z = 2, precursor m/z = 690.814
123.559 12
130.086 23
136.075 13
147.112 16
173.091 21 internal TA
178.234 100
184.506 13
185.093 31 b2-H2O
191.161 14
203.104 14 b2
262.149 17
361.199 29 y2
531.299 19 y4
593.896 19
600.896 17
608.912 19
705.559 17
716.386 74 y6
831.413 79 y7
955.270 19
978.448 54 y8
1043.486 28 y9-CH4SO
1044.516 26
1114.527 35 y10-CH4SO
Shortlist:
1) TTAEM(+15.99)DGQGIWR	almost certain
PTMs: oxidation on M5 | Elemental formula: C57H89N17O21S | Calculated monoisotopic mass: 1379.6140 Da | Explained intensity: 54% | Bonds covered: 6 of 11 | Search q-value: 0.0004 | Observed mass: 1379.613 Da | Residues the ladder does not order: A3-E4, G7-Q8, G9-I10, W11-R12

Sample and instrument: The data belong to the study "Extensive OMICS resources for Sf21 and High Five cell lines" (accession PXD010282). Organisms in this study: Spodoptera frugiperda and Trichoplusia ni. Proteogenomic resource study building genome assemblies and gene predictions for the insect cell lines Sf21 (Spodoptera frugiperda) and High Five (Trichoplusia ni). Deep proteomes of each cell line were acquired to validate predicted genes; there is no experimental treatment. Protease for the digest: trypsin. Fragments with a clear isotope pattern were recalculated as singly charged ions.